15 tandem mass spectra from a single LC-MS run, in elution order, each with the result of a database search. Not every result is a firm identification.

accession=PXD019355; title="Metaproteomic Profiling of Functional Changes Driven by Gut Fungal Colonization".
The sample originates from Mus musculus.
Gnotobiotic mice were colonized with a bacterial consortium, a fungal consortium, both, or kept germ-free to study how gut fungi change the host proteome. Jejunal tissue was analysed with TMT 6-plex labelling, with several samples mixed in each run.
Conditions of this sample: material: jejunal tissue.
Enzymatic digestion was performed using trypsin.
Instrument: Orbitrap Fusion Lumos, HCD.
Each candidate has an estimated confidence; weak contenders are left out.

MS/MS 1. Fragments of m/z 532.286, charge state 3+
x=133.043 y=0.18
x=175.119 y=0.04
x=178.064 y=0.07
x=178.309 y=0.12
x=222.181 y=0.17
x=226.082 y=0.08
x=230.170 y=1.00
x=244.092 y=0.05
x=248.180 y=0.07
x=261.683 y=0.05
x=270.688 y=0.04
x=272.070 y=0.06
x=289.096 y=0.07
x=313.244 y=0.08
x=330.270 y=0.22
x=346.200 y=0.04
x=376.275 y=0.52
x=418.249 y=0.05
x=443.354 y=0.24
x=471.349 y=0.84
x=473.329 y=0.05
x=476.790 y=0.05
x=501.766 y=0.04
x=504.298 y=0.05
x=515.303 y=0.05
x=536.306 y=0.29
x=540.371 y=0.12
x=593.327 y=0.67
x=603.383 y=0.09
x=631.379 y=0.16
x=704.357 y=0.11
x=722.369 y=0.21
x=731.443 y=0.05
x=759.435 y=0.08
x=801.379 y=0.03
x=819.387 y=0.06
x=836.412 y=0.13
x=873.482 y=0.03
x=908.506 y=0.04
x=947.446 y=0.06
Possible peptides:
  K(+229.16)LC(+57.02)QNEGC(+57.02)K(+229.16) [0.70]
  (+229.16)-KLC(+57.02)QNEGC(+57.02)K(+229.16) [0.30]
Ion assignments for the leading candidate: C(cam) immonium 133.043, int. NE-H2O 226.082, tag ion 230.170, int. NE 244.092, int. C(+57.02)Q 289.096, a1 330.270, y1 376.275, a2 443.354, b2 471.349, b6²⁺ 501.766, y2 536.306, y3 593.327, a3 603.383, b3 631.379, y4-H2O 704.357, y4 722.369, a4 731.443, b4 759.435, y5-NH3 819.387, y5 836.412, b5 873.482, y6-NH3 947.446

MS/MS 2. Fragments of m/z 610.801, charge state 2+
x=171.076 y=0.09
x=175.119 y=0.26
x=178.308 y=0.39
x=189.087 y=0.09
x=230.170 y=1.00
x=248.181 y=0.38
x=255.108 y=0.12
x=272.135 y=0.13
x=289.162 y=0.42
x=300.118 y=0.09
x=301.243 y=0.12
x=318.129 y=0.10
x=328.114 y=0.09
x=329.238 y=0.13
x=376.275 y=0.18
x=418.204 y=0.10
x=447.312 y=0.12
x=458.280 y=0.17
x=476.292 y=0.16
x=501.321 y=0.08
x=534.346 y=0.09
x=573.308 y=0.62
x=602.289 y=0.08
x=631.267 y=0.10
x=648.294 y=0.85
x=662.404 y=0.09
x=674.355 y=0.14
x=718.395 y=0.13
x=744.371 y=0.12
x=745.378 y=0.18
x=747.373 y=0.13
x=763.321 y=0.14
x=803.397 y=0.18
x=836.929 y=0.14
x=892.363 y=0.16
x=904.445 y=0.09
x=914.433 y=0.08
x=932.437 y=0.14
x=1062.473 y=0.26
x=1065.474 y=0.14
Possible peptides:
  (+229.16)-VEN(+0.98)TEENR [0.99]
Ion assignments: y1 175.119, tag ion 230.170, y2-NH3 272.135, y2 289.162, a1 301.243, b1 329.238, y3 418.204, b2 458.280, b3 573.308, precursor-NH3²⁺ 602.289, y5-NH3 631.267, y5 648.294, b4 674.355, y6 763.321, b5 803.397, y7 892.363, a6 904.445, b6-H2O 914.433, b6 932.437

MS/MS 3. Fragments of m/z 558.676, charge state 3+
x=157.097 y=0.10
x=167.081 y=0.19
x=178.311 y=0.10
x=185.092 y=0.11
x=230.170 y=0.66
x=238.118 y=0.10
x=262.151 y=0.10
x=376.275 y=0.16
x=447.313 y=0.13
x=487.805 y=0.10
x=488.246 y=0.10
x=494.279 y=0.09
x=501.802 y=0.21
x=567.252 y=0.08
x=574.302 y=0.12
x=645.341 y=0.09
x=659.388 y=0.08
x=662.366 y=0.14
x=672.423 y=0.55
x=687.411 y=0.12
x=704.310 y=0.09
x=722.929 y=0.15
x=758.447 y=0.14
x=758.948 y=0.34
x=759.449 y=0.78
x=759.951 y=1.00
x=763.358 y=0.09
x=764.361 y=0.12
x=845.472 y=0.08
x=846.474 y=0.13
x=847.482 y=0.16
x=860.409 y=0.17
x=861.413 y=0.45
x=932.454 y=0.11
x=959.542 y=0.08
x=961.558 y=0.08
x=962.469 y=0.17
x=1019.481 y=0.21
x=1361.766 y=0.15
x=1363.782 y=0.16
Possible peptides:
  (+229.16)-ASGEAK(+229.16)PQAK(+229.16) [0.99]
Ion assignments: tag ion 230.170, y1 376.275, y2 447.313, b6²⁺ 501.802, b4 574.302, b5 645.341, y4 672.423, y9²⁺ 687.411

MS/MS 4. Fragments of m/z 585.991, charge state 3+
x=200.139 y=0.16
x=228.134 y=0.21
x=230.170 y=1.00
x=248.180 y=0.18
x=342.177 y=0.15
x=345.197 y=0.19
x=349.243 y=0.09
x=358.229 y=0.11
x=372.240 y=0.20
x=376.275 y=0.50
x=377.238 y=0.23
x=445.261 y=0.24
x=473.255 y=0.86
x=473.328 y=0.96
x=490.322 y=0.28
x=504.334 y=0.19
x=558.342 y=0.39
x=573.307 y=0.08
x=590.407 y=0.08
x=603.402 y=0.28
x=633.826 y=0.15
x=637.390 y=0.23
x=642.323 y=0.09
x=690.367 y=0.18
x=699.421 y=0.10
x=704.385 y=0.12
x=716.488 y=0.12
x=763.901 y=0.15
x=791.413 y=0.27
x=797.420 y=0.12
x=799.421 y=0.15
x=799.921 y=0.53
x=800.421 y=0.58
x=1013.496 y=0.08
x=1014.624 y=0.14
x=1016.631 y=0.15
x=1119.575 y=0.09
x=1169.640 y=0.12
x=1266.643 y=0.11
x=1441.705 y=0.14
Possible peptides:
  (+229.16)-FLFC(+57.02)SENRPK(+229.16) [0.99]
Ion assignments: tag ion 230.170, a1 349.243, y4²⁺ 372.240, y1 376.275, b1 377.238, y2 473.328, b2 490.322, y8²⁺ 633.826, b3 637.390, b8²⁺ 642.323, y9²⁺ 690.367, b4 797.420, b6 1013.496, y7 1119.575, y8 1266.643

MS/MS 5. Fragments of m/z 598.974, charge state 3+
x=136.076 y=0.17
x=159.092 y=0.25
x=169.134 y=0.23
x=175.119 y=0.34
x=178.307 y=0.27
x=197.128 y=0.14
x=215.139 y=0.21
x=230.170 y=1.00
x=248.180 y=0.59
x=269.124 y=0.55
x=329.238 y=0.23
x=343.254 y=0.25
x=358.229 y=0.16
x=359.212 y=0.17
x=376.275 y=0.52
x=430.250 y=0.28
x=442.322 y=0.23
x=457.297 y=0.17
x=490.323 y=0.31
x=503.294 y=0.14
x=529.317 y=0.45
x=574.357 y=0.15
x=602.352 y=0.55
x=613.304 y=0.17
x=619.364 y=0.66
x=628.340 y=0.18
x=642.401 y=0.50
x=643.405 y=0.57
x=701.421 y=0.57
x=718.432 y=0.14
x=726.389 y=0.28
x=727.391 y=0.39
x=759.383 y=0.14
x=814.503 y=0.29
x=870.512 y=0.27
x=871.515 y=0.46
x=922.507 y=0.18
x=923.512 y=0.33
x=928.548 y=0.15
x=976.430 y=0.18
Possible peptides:
  (+229.16)-IFEVTDDDQQSLR [0.99]
Ion assignments: y1 175.119, tag ion 230.170, b1 343.254, b2 490.323, y4 503.294, b3 619.364, b4 718.432, y8 976.430

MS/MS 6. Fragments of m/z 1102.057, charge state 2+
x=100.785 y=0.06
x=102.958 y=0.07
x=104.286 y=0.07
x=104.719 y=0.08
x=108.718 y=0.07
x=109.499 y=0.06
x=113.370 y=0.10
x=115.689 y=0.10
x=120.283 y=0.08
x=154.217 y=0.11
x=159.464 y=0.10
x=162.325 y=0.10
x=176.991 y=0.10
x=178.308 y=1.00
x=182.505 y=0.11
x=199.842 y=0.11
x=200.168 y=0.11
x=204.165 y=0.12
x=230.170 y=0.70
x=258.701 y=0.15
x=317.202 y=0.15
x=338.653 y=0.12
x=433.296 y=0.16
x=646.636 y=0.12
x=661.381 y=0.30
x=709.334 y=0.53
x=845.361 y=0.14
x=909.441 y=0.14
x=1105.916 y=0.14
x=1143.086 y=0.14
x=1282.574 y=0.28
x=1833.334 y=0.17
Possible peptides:
  (+229.16)-SYGGDLSNGSDLFGGNGK(+229.16) [0.90]
Ion assignments: tag ion 230.170, b1 317.202, y2 433.296, y5 661.381, b5 709.334, b11 1282.574

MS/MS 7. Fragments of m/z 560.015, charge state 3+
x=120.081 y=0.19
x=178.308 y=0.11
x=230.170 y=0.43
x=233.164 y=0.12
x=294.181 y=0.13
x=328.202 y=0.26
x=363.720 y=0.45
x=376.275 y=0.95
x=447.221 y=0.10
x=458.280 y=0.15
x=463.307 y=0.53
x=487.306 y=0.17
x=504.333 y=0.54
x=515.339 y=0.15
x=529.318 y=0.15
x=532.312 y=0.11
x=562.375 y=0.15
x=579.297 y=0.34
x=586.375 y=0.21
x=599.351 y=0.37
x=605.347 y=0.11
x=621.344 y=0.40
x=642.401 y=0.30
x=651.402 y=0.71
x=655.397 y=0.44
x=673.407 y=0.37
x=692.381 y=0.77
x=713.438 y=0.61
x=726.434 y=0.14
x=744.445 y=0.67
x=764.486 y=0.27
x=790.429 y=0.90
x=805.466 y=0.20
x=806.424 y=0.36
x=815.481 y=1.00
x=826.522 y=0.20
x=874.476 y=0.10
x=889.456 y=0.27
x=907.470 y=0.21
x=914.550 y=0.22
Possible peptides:
  (+229.16)-ATLASAAVLFQK(+229.16) [0.99]
Ion assignments: F immonium 120.081, tag ion 230.170, y1 376.275, y2-NH3 487.306, y2 504.333, b3 515.339, b4 586.375, y3 651.402, b5-H2O 655.397, b5 673.407, b6-H2O 726.434, b6 744.445, y4 764.486, b7 815.481, b8 914.550

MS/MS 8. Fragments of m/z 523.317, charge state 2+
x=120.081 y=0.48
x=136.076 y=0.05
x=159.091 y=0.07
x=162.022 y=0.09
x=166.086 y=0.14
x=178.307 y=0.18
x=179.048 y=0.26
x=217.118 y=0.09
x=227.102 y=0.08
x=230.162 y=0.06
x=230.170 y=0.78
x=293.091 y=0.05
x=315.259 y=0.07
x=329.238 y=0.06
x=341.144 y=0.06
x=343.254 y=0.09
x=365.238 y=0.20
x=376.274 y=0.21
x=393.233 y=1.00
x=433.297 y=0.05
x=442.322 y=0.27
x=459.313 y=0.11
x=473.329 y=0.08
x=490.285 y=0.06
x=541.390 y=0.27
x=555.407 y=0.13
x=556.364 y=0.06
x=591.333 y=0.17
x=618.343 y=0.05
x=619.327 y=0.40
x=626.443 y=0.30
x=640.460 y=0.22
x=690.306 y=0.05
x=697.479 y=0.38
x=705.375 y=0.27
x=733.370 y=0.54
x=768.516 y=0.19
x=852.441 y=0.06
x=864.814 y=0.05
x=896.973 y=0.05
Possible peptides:
  (+229.16)-VLLAAAVC(+57.02) [0.99]
Ion assignments: y1 179.048, tag ion 230.170, b1 329.238, b2 442.322, b3 555.407, b4 626.443, b5 697.479, b6 768.516

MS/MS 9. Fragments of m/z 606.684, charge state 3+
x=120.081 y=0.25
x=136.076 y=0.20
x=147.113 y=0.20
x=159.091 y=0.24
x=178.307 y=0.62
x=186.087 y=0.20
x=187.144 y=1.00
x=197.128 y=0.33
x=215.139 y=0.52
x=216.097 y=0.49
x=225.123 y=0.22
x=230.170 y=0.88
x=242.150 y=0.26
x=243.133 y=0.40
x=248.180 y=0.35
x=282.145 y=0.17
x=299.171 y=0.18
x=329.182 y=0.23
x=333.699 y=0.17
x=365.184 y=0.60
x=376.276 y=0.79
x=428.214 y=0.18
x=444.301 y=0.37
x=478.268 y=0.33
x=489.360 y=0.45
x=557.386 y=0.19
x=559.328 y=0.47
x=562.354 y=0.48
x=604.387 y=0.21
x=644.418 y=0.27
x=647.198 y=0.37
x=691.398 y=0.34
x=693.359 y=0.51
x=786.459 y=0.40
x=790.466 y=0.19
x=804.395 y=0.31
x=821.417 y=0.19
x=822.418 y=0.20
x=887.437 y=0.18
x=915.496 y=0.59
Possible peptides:
  (+229.16)-TLINDELVEWK(+229.16) [0.99]
Ion assignments: W immonium 159.091, tag ion 230.170, y1 376.276, b2 444.301, b3 557.386, y2 562.354, y3 691.398, b5 786.459, y4 790.466, b6 915.496

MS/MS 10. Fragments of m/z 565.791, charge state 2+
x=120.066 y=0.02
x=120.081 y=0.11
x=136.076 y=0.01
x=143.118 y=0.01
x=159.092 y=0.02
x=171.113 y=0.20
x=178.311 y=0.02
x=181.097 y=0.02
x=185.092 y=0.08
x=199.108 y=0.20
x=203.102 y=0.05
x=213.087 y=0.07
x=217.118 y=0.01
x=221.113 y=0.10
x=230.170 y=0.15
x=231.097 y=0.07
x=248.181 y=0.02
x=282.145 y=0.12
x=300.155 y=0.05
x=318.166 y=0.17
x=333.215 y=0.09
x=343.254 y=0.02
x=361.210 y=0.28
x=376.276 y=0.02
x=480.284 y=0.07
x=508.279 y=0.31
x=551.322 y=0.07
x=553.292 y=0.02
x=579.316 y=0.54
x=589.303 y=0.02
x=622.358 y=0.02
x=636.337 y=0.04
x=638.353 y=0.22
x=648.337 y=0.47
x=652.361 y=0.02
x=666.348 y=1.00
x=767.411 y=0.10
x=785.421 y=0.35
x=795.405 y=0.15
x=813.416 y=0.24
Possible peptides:
  (+229.16)-MFASFPTT [0.99]
Ion assignments: y1 120.066, F immonium 120.081, int. PT-CO 171.113, int. PT-H2O 181.097, int. PT 199.108, y2-H2O 203.102, y2 221.113, tag ion 230.170, y3-H2O 300.155, y3 318.166, a1 333.215, b1 361.210, a2 480.284, b2 508.279, a3 551.322, b3 579.316, a4 638.353, b4-H2O 648.337, b4 666.348, a5 785.421, b5-H2O 795.405, b5 813.416

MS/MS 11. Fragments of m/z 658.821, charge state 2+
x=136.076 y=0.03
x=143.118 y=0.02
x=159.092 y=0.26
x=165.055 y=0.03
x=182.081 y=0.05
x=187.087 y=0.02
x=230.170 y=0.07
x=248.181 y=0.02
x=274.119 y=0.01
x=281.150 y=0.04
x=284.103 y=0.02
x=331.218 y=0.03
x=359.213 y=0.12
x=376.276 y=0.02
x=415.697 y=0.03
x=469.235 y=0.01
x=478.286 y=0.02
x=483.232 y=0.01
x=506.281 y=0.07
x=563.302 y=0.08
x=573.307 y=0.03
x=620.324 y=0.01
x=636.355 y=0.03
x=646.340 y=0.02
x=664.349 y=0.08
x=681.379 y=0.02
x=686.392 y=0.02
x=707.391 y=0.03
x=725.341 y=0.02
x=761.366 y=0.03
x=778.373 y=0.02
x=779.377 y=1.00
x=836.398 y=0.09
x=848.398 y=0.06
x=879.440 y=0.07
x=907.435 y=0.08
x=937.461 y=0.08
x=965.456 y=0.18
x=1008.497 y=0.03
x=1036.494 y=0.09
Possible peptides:
  (+229.16)-EFGTDWAVY [0.99]
Ion assignments: Y immonium 136.076, W immonium 159.092, y1 182.081, tag ion 230.170, y2 281.150, a1 331.218, b1 359.213, a2 478.286, b2 506.281, b3 563.302, a4 636.355, b4-H2O 646.340, b4 664.349, b5-H2O 761.366, b5 779.377, a6 937.461, b6 965.456, a7 1008.497, b7 1036.494

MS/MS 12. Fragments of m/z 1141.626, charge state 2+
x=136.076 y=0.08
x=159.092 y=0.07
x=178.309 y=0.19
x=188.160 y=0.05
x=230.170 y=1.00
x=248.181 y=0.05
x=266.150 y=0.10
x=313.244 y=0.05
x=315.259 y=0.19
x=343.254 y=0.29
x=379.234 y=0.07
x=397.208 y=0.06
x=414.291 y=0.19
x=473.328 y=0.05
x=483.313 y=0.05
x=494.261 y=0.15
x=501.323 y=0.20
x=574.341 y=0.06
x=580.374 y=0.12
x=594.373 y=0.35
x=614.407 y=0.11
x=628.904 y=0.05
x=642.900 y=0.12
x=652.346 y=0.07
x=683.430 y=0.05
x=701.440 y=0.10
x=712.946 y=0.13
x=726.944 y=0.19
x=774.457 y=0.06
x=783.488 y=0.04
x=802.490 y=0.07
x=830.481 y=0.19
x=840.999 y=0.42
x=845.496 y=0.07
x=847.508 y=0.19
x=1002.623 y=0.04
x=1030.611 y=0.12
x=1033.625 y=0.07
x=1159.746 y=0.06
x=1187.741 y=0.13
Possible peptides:
  (+229.16)-LASLSEK(+229.16)PPAIDWAYY [0.99]
Ion assignments: Y immonium 136.076, W immonium 159.092, tag ion 230.170, int. PPA 266.150, a1 315.259, b1 343.254, int. PPAI 379.234, int. PAID 397.208, b2 414.291, a3 473.328, b3-H2O 483.313, int. PPAID 494.261, b3 501.323, int. SEK(+229.16) 574.341, b4 614.407, b8²⁺ 642.900, b5-H2O 683.430, b5 701.440, b10²⁺ 726.944, b11²⁺ 783.488, a6 802.490, b6 830.481, b12²⁺ 840.999, a7 1159.746, b7 1187.741

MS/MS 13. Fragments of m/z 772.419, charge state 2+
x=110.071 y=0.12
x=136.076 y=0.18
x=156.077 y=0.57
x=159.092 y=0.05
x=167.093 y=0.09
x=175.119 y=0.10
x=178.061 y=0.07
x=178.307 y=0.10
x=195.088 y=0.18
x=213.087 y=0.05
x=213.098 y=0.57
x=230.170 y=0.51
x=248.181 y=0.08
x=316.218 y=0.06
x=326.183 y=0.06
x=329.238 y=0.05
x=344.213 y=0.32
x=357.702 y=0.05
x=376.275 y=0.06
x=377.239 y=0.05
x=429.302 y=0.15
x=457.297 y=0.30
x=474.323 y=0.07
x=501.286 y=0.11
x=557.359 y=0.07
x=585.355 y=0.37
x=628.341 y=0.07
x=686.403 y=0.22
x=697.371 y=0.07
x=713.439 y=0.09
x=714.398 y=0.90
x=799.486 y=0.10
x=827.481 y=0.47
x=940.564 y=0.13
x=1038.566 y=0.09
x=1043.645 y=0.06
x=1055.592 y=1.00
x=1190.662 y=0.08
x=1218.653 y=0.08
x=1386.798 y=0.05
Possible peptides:
  (+229.16)-NLQELLDYIGH [0.70]
  (+229.16)-NLQEILDYIGH [0.30]
Ion assignments for the leading candidate: H immonium 110.071, Y immonium 136.076, y1 156.077, y2-H2O 195.088, y2 213.098, tag ion 230.170, a1 316.218, y3 326.183, b1 344.213, a2 429.302, b2 457.297, a3 557.359, b3 585.355, a4 686.403, b4-NH3 697.371, b4 714.398, a5 799.486, b5 827.481, b6 940.564, b7-NH3 1038.566, b7 1055.592, a8 1190.662, b8 1218.653

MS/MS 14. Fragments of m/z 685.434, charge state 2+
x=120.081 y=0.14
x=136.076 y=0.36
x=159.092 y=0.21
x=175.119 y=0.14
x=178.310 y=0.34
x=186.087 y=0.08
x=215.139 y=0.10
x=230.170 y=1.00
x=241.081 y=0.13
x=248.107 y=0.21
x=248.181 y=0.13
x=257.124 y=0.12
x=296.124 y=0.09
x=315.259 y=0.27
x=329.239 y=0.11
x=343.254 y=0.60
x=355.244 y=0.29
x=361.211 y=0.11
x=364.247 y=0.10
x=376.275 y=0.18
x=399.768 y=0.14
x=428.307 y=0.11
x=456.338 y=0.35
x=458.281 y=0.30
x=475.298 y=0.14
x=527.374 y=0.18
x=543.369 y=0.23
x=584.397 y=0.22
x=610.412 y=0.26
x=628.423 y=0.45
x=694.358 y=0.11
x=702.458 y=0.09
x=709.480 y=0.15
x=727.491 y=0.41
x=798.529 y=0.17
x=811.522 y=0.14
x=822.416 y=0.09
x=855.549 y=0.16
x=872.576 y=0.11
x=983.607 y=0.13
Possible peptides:
  (+229.16)-VVVTVAGQVVGL [0.99]
Ion assignments: tag ion 230.170, int. AGQ 257.124, b1 329.239, b2 428.307, b3 527.374, b4-H2O 610.412, b4 628.423, b5-H2O 709.480, b5 727.491, b6 798.529, b7 855.549, b8 983.607

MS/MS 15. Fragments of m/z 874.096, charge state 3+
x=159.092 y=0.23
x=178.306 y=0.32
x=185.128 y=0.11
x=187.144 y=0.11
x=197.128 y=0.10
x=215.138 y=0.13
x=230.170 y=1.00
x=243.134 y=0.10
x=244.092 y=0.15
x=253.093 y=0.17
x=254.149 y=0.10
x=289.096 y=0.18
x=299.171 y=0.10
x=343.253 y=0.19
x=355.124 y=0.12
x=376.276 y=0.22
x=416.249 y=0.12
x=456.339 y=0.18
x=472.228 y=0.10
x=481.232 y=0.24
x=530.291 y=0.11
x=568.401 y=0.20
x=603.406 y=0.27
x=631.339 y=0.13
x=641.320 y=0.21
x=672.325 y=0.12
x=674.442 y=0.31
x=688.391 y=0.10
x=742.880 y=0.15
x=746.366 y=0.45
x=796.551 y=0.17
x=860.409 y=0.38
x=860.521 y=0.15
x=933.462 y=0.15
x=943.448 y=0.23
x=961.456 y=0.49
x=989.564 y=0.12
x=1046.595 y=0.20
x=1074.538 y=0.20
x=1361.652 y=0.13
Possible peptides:
  (+229.16)-WNTDNTLGTEIAIEDQIC(+57.02)QGL [0.90]
Ion assignments: W immonium 159.092, tag ion 230.170, y3-H2O 299.171, b1 416.249, b2 530.291, b3 631.339, b4 746.366, b5 860.409, a6 933.462, b6-H2O 943.448, b6 961.456, b7 1074.538, b10 1361.652